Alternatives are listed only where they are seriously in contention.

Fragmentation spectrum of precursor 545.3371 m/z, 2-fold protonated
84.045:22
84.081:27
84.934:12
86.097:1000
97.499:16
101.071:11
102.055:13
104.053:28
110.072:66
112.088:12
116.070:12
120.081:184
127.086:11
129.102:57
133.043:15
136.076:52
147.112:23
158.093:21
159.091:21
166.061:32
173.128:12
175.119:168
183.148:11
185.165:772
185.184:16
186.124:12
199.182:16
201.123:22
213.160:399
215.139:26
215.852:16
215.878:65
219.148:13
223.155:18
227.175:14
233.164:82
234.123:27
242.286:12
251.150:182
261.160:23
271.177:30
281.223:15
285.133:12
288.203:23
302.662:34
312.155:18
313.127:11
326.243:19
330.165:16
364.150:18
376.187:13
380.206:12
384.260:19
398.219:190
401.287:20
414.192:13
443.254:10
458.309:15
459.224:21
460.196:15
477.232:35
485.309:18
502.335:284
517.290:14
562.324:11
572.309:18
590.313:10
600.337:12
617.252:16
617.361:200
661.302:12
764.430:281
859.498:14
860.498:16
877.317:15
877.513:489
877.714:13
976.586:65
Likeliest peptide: IVLFDTLIR - very strong
Mods: none; Calculated monoisotopic mass: 1088.6594 Da; Bond coverage: 8 of 8; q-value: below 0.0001; Protein match: CAAX prenyl protease (EmuJ_001023600, A0A068YDB6)
Marked peaks:
ion	m/z
y1	175.119
y2	288.203
y3	401.287
y4	502.335
y5	617.361
y6	764.430
y7	877.513
y8	976.586
b2	213.160
b3	326.243
y1-NH3	158.093
y2-NH3	271.177
y3-NH3	384.260
y4-NH3	485.309
y5-NH3	600.337
y7-H2O	859.498
a2	185.165
int. LI-CO	199.182
int. TL	215.139
int. LI	227.175
int. LF-CO	233.164
int. LF	261.160
int. DTL-H2O	312.155
int. DTL	330.165
int. FDT	364.150
int. LFD	376.187
int. LFDT	477.232
imm(L/I)	86.097
imm(R-NH3)	112.088
imm(F)	120.081

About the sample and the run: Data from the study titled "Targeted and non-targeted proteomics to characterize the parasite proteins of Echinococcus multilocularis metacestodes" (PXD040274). The biological material was derived from Echinococcus multilocularis. The study characterises the proteome of in vitro grown Echinococcus multilocularis metacestodes, comparing vesicle tissue, vesicle fluid and conditioned culture medium, plus vesicle fluid from infected mice, and uses targeted proteomics to follow uptake of HA-tagged antigen B subunits. Conditions of this sample: material: metacestode vesicle tissue; method: nanoLC C18, Q Exactive, data-dependent label-free. The digest was prepared with trypsin. Fragmentation method: HCD.